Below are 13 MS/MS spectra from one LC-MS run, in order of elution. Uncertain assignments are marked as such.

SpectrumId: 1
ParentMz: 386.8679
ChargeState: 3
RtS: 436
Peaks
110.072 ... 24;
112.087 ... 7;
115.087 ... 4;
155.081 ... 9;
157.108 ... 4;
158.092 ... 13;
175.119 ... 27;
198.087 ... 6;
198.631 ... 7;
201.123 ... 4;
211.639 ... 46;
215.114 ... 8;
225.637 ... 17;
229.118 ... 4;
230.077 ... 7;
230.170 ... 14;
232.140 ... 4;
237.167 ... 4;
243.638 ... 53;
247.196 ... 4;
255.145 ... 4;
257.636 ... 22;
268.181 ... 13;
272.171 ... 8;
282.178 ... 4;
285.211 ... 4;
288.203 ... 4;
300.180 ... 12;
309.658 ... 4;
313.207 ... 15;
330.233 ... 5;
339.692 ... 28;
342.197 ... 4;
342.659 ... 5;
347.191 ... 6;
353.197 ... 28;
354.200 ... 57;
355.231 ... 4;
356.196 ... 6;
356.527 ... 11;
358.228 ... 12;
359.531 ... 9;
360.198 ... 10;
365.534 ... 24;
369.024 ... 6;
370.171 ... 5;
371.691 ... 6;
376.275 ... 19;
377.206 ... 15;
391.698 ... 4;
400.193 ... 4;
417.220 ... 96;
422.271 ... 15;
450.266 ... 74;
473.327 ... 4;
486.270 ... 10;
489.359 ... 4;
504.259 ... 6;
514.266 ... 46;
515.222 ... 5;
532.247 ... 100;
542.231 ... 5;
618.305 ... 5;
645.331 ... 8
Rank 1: [TMT6plex]-M[Oxidation]HIDGGAGR (confidence 99%)
Calculated mass: 1157.5814 Da
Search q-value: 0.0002
Labelled peaks: y1 175.12 | y2 232.14 | y4 360.20 | y5 417.22 | y6 532.25 | y7 645.33 | y8++ 391.70 | b1 377.21 | b2 514.27 | b2++ 257.64 | b4++ 371.69 | y1-H2O 157.11 | y1-NH3 158.09 | y2-NH3 215.11 | y5-NH3 400.19 | y6-NH3 515.22 | b2-CH4SO 450.27 | a2 486.27 | precursor-CH4SO+++ 365.53 | internal ID-CO 201.12 | internal ID 229.12 | internal DGG 230.08 | imm. H 110.07 | imm. R-NH3 112.09 | intact tag 230.17

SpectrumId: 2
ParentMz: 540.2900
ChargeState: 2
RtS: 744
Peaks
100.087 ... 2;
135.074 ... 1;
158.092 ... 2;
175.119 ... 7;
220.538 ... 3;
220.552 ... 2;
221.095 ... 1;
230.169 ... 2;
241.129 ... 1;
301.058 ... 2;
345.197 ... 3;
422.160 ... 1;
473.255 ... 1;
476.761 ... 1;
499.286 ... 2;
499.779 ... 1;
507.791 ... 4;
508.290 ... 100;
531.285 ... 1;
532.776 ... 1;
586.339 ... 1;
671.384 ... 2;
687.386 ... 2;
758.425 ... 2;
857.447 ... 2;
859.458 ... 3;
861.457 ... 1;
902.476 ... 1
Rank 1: [TMT6plex]-DQLTAM[Oxidation]R (confidence 90%)
Calculated mass: 1078.5644 Da
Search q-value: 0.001
Labelled peaks: y1 175.12 | b1 345.20 | b2 473.26 | b3 586.34 | b4 687.39 | b5 758.43 | y1-NH3 158.09 | y6-CH4SO 671.38 | precursor-CH4SO++ 508.29 | precursor-H2O++ 531.29 | intact tag 230.17

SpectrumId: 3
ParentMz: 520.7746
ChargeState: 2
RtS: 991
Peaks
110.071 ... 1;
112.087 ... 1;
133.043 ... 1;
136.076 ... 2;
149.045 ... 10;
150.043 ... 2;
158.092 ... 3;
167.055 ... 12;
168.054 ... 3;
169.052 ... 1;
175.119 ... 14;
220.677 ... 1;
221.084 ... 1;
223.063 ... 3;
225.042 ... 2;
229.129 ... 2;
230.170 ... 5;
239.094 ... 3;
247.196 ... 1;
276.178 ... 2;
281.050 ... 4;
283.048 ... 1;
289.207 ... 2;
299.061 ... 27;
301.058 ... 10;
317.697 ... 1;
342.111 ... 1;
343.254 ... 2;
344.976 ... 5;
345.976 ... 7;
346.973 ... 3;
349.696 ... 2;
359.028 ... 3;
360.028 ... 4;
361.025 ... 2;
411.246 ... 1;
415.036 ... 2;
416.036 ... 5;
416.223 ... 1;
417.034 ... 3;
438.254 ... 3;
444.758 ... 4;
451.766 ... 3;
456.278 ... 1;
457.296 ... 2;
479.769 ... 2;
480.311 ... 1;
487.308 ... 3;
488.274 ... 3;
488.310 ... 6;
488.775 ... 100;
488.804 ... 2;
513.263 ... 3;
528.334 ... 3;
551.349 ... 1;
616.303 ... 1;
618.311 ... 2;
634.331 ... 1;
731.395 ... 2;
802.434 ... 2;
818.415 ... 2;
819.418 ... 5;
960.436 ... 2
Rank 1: [TMT6plex]-SMM[Oxidation]SLAR (confidence 30%) or [TMT6plex]-SM[Oxidation]MSLAR (confidence 30%)
These differ only in where the modification sits.
Labelled peaks (top candidate): y1 175.12 | y1-NH3 158.09 | y2-NH3 229.13 | b4-CH4SO 618.31 | b5-CH4SO 731.40 | b6-CH4SO 802.43 | a1 289.21 | precursor-CH4SO++ 488.78 | imm. R-NH3 112.09 | intact tag 230.17

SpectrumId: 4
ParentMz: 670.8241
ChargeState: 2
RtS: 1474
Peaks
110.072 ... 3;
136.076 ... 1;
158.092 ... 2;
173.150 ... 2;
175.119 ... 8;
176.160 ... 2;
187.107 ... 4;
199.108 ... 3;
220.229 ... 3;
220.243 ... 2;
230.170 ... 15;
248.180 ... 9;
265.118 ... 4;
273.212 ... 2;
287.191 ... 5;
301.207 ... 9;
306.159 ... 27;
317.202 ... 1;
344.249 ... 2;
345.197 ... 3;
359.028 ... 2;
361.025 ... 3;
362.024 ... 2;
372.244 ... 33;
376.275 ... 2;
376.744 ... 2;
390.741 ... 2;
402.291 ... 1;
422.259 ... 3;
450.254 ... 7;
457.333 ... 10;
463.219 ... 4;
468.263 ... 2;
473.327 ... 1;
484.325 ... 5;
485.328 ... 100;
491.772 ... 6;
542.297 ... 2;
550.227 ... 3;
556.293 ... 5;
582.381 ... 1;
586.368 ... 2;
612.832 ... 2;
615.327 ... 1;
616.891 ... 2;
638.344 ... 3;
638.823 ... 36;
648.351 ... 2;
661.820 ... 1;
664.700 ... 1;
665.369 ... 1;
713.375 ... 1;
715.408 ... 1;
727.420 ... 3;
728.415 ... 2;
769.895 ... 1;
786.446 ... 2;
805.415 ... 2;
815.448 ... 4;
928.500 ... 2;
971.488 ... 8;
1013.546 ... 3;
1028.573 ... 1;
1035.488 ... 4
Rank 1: [TMT6plex]-SLM[Oxidation]VDEDMR (confidence 90%)
Calculated mass: 1339.6315 Da
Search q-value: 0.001
Taxon: Oceanidesulfovibrio marinus
Labelled peaks: y1 175.12 | y2 306.16 | y4 550.23 | b1 317.20 | b7 1035.49 | y1-NH3 158.09 | b5-CH4SO 727.42 | b7-CH4SO 971.49 | a2 402.29 | precursor-CH4SO++ 638.82 | precursor-H2O++ 661.82 | intact tag 230.17

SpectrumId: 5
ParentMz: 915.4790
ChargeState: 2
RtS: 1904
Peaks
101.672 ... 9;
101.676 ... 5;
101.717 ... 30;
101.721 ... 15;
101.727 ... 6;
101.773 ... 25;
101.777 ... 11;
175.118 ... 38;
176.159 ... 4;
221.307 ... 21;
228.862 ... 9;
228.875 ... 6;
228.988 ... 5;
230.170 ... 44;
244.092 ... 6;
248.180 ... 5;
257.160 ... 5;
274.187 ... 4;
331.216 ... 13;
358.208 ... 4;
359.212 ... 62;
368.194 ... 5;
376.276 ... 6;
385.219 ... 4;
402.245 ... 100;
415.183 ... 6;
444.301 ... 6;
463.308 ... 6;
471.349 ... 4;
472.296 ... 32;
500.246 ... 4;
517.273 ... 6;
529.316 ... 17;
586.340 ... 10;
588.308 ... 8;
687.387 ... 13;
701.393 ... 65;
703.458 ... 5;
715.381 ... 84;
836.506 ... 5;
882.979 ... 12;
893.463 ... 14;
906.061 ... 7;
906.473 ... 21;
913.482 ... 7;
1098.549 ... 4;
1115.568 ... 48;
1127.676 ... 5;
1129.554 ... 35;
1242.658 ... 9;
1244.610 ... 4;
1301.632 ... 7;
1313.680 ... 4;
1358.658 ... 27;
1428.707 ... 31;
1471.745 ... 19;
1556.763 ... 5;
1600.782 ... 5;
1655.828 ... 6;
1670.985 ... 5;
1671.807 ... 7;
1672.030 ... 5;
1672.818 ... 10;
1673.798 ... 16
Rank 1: [TMT6plex]-ELGGEPTTDLADQVR (confidence 99%)
Calculated mass: 1828.9370 Da
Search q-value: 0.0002
Taxon: Oceanidesulfovibrio marinus
Labelled peaks: y1 175.12 | y2 274.19 | y3 402.25 | y4 517.27 | y5 588.31 | y6 701.39 | y10 1115.57 | y11 1244.61 | y12 1301.63 | y13 1358.66 | y14 1471.75 | b1 359.21 | b2 472.30 | b3 529.32 | b4 586.34 | b5 715.38 | b7 913.48 | b9 1129.55 | b11 1313.68 | b12 1428.71 | b13 1556.76 | b14 1655.83 | y2-NH3 257.16 | y3-NH3 385.22 | y4-NH3 500.25 | y10-NH3 1098.55 | a1 331.22 | a2 444.30 | a5 687.39 | precursor-H2O++ 906.47 | internal DQ 244.09 | internal PTTD 415.18 | intact tag 230.17

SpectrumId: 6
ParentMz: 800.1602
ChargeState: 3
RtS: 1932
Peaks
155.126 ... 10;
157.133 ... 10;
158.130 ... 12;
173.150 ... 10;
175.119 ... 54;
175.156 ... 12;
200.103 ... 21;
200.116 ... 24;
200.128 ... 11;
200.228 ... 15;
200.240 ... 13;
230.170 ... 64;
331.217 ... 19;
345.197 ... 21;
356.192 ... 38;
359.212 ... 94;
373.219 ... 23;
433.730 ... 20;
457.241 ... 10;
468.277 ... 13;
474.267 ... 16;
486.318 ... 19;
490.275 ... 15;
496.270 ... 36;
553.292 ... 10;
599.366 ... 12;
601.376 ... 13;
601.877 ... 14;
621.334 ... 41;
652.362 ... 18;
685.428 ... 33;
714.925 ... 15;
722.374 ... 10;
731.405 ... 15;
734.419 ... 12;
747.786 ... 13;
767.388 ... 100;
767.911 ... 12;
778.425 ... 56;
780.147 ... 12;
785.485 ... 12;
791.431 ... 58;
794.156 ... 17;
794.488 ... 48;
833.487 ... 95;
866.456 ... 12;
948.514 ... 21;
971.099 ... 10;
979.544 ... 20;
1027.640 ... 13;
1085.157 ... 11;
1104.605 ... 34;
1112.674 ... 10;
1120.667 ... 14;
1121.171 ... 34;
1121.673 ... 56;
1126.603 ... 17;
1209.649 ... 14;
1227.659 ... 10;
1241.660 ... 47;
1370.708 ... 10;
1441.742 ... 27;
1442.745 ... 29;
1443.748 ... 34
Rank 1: [TMT6plex]-DIGVK[TMT6plex]PELK[TMT6plex]PVTSATR (confidence 90%)
Calculated mass: 2397.4564 Da
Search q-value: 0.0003
Taxon: Oceanidesulfovibrio marinus
Labelled peaks: y1 175.12 | y7 731.41 | y9++ 601.38 | y14++ 971.10 | y15++ 1027.64 | y15+++ 685.43 | b1 345.20 | b5++ 486.32 | b7++ 599.37 | b15++ 1112.67 | precursor-H2O+++ 794.16 | precursor-NH3+++ 794.49 | intact tag 230.17 | y9++ iso1 601.88

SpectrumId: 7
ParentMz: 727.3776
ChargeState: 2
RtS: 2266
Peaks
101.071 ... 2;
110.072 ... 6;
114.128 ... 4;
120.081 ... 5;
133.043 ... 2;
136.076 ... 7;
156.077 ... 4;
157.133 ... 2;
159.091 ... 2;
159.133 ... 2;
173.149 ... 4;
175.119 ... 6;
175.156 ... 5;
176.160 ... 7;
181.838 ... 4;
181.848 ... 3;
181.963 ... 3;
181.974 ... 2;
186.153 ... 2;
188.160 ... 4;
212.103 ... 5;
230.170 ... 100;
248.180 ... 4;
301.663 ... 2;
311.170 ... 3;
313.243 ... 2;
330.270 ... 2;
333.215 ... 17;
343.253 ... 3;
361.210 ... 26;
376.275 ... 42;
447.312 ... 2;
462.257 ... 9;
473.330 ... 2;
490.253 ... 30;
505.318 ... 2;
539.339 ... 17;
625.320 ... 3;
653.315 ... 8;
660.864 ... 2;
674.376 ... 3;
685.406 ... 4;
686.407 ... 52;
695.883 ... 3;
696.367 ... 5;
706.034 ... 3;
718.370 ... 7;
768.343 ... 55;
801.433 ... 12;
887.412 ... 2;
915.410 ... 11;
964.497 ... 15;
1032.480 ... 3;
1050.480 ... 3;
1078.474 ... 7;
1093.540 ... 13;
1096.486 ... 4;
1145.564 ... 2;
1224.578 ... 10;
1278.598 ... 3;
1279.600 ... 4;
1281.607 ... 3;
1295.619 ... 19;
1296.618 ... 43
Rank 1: [TMT6plex]-MEYDFYK[TMT6plex] (confidence 99%)
Calculated mass: 1452.7365 Da
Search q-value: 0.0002
Taxon: Oceanidesulfovibrio marinus
Labelled peaks: y1 376.28 | y2 539.34 | y3 686.41 | y4 801.43 | y5 964.50 | y6 1093.54 | b1 361.21 | b2 490.25 | b3 653.32 | b4 768.34 | b5 915.41 | b6 1078.47 | a1 333.22 | a2 462.26 | a3 625.32 | a5 887.41 | a6 1050.48 | precursor-H2O++ 718.37 | imm. F 120.08 | imm. Y 136.08 | intact tag 230.17

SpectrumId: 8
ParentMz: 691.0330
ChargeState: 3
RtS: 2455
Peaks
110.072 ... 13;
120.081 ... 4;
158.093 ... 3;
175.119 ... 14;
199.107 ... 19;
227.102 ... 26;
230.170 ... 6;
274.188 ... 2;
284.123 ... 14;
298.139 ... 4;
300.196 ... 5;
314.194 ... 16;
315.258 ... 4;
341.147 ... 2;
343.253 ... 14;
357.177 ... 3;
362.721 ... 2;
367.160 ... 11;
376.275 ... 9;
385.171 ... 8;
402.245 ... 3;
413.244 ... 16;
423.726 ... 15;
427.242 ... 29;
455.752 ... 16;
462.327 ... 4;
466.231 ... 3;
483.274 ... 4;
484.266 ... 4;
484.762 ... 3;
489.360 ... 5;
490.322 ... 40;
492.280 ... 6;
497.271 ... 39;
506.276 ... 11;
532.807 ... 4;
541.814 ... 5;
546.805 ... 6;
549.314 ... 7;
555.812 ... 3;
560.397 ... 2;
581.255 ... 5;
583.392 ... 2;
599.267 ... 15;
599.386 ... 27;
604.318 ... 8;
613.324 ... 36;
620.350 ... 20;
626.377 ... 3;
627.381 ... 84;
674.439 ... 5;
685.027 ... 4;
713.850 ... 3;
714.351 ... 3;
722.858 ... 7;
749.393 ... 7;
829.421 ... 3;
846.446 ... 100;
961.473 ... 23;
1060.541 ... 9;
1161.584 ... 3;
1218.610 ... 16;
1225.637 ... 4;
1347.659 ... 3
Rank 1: [TMT6plex]-LFHPEGTVDPEAFQVR (confidence 99%)
Calculated mass: 2070.0737 Da
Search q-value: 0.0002
Labelled peaks: y1 175.12 | y2 274.19 | y3 402.25 | y4 549.31 | y5 620.35 | y6 749.39 | y7 846.45 | y7++ 423.73 | y8 961.47 | y9 1060.54 | y10 1161.58 | y11 1218.61 | y12 1347.66 | y13++ 722.86 | b1 343.25 | b2 490.32 | b3 627.38 | b3++ 314.19 | b4++ 362.72 | b5++ 427.24 | b6++ 455.75 | b7++ 506.28 | b8++ 555.81 | b9 1225.64 | b9++ 613.32 | y1-NH3 158.09 | y7-NH3 829.42 | y13-H2O++ 713.85 | b7-H2O++ 497.27 | b8-H2O++ 546.81 | b9-H2O++ 604.32 | a1 315.26 | a2 462.33 | a3 599.39 | precursor-H2O+++ 685.03 | internal PE-CO 199.11 | internal PE 227.10 | internal PEG 284.12 | internal PEA 298.14 | internal PEGT 385.17 | internal PEGTVD 599.27 | imm. H 110.07 | imm. F 120.08 | intact tag 230.17 | y13-H2O++ iso1 714.35

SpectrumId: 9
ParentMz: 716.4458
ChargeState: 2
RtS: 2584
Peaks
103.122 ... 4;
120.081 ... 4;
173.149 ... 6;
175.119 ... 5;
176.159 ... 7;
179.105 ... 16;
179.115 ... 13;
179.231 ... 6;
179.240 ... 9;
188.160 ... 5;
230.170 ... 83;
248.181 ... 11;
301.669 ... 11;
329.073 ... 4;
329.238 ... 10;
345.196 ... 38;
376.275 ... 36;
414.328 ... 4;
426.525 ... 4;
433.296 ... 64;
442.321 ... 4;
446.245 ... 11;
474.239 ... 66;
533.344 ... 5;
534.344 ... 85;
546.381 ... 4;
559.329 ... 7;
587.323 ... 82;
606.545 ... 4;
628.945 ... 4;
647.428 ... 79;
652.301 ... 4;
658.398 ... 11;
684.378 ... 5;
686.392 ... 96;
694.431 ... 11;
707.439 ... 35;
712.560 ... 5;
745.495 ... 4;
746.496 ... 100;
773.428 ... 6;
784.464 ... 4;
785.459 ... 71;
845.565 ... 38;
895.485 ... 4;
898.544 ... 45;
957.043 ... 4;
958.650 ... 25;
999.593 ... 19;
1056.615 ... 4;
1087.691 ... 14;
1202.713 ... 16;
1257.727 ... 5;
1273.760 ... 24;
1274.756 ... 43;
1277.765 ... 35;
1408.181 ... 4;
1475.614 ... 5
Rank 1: [TMT6plex]-DELVVLTGK[TMT6plex] (confidence 99%)
Calculated mass: 1430.8750 Da
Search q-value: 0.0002
Taxon: Oceanidesulfovibrio marinus
Labelled peaks: y1 376.28 | y2 433.30 | y3 534.34 | y4 647.43 | y5 746.50 | y6 845.57 | y7 958.65 | y8 1087.69 | b1 345.20 | b2 474.24 | b3 587.32 | b4 686.39 | b5 785.46 | b6 898.54 | b7 999.59 | b8 1056.62 | a2 446.25 | a3 559.33 | a4 658.40 | precursor-H2O++ 707.44 | intact tag 230.17

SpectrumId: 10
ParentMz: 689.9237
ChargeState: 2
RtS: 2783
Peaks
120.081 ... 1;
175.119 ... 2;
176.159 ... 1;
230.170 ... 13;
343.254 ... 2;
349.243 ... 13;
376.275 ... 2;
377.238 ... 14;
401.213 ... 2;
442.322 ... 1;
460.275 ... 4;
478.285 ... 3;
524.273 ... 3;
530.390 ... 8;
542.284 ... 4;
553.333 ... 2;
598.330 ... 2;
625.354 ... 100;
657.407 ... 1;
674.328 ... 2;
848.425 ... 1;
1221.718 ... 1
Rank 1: [TMT6plex]-LVETLMSK[TMT6plex] (confidence 90%)
Calculated mass: 1377.8307 Da
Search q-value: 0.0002
Taxon: Oceanidesulfovibrio marinus
Labelled peaks: y1 376.28 | b1 343.25 | b2 442.32 | intact tag 230.17

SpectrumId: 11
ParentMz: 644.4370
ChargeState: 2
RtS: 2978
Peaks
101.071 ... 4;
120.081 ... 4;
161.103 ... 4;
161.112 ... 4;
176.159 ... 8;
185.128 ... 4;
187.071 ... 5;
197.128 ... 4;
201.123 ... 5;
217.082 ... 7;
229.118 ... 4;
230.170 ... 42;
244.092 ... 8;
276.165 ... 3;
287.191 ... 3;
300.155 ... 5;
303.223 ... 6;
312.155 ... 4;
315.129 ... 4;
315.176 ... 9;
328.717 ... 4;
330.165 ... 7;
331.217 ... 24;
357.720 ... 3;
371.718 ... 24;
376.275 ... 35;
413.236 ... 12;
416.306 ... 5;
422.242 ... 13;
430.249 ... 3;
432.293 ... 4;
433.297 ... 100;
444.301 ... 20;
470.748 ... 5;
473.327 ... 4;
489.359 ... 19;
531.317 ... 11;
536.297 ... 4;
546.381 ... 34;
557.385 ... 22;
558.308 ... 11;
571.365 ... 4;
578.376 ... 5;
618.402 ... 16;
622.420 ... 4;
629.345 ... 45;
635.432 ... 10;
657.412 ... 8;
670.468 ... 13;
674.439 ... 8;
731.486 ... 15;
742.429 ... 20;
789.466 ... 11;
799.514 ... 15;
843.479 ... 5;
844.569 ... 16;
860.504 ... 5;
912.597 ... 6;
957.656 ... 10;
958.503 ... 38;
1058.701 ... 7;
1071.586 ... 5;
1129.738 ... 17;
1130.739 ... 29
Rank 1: [TMT6plex]-TILLELK[TMT6plex] (confidence 99%)
Calculated mass: 1286.8579 Da
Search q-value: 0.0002
Labelled peaks: y1 376.28 | y2 489.36 | y3 618.40 | y4 731.49 | y5 844.57 | y6 957.66 | b1 331.22 | b2 444.30 | b3 557.39 | b4 670.47 | b5 799.51 | b6 912.60 | a1 303.22 | a2 416.31 | precursor-H2O++ 635.43 | intact tag 230.17
Further peaks fit a co-eluting peptide: [TMT6plex]-AEQAITDLADQLGK[TMT6plex], charge 3, m/z 644.37; its peaks: b2 430.25 | y2 433.30 | y3 546.38 | b3 558.31 | b4 629.35 | y4 674.44 | b5 742.43 | y5 789.47 | b6 843.48 | y6 860.50 | b7 958.50 | b8 1071.59

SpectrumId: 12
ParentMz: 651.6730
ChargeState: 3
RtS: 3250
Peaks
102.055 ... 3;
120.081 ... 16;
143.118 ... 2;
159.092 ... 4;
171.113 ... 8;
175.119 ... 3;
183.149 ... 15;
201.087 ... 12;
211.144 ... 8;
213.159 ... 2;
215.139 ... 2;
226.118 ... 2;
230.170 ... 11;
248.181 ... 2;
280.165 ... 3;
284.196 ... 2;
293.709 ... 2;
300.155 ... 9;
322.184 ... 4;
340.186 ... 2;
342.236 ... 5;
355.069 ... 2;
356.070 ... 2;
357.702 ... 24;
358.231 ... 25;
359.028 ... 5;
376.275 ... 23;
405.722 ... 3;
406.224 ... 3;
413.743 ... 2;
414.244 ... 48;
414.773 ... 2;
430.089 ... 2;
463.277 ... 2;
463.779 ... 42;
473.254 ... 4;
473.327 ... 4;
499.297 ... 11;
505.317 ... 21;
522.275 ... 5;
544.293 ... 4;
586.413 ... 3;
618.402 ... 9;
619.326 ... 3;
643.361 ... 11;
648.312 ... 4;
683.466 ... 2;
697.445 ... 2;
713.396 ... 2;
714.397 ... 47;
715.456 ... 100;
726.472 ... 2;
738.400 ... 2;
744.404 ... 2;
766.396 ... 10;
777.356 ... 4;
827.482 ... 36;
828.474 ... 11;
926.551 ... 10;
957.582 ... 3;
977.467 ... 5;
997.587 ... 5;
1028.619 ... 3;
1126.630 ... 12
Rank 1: [TMT6plex]-YEPFPLSLEAC[Carbamidomethyl]LER (confidence 90%)
Calculated mass: 1951.9916 Da
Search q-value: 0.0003
Taxon: Oceanidesulfovibrio marinus
Labelled peaks: y1 175.12 | y5 648.31 | y6 777.36 | y8 977.47 | b2 522.28 | b3 619.33 | b4 766.40 | a4 738.40 | imm. E 102.06 | imm. F 120.08 | intact tag 230.17

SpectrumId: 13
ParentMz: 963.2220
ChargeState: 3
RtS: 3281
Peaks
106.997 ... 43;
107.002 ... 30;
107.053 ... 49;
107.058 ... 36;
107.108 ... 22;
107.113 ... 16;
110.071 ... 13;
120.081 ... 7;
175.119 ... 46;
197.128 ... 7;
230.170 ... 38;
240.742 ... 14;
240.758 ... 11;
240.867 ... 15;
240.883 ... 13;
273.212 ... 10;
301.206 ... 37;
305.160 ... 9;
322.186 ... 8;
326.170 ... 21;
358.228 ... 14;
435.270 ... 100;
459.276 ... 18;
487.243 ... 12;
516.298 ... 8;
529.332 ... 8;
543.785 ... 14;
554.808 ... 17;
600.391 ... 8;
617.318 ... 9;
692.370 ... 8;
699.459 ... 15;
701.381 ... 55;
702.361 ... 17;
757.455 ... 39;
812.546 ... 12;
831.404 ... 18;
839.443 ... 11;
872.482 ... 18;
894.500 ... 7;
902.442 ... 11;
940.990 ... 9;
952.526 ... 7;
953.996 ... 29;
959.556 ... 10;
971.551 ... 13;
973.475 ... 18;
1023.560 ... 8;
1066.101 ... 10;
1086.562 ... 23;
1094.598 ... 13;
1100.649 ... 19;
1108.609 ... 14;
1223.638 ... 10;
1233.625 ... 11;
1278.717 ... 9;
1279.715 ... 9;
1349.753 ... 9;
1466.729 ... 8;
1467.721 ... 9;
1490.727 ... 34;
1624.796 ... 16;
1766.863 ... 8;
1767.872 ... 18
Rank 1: [TMT6plex]-VTGLVINSSPVEIAGLHVDPVTIATR (confidence 90%)
Calculated mass: 2886.6381 Da
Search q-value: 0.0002
Taxon: Oceanidesulfovibrio marinus
Labelled peaks: y1 175.12 | y7 757.46 | y8 872.48 | y9 971.55 | y10 1108.61 | y10++ 554.81 | y12 1278.72 | y13 1349.75 | y17++ 894.50 | b4 600.39 | b5 699.46 | b6 812.55 | b9 1100.65 | b19++ 1066.10 | internal PVE 326.17 | imm. H 110.07 | intact tag 230.17 | y12 iso1 1279.72
Further peaks fit a co-eluting peptide: [TMT6plex]-AGTGGEEAALFAADLFR, charge 2, m/z 963.00; its peaks: y2 322.19 | b2 358.23 | y3 435.27 | b3 459.28 | b4 516.30 | y6 692.37 | b6 702.36 | b7 831.40 | y7 839.44 | b8 902.44 | y8 952.53 | b9 973.48 | y9 1023.56 | b10 1086.56 | y10 1094.60 | y11 1223.64 | b11 1233.63 | y14 1466.73 | b14 1490.73 | y16 1624.80

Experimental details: Biological source: Oceanidesulfovibrio marinus. Recorded for this sample: run type: fraction series; strain: CS1; material: cells. Proteolytic enzyme: trypsin. Mass spectrometer: Q Exactive Plus. Fragmentation method: HCD.